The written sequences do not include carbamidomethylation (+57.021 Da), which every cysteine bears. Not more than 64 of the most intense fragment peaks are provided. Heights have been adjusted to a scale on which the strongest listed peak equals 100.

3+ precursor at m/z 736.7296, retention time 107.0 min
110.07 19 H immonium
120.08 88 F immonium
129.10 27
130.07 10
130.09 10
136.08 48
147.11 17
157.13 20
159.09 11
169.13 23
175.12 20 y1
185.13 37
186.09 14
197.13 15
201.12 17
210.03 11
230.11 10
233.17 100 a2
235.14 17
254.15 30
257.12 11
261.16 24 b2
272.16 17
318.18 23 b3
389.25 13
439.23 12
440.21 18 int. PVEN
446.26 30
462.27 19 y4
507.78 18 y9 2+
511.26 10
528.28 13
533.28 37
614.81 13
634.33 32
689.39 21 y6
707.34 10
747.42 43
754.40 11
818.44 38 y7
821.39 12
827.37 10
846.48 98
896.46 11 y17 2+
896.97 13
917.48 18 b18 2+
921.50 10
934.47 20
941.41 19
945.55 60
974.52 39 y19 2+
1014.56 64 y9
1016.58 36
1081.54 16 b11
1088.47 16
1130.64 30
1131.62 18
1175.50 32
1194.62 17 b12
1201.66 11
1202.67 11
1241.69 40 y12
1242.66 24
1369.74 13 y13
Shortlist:
  FIGVVGEHQGGLPVENLSLSR - 0.99
Mods: none
Chemical formula: C98H158N28O30
Explained intensity: 38%
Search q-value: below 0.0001
Protein: Uncharacterized protein (DPMN_116690, A0A9D4QUZ4)
Precursor neutral mass: 2207.167 Da
Order not shown by the fragments: F1-I2, V5-H8, P13-V14, N16-L17, L19-S20

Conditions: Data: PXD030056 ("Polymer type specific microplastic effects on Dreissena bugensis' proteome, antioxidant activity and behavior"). Sample species: Dreissena rostriformis bugensis. Sample details: material: digestive gland. The proteins had been digested by trypsin. These spectra were measured on Q Exactive HF-X.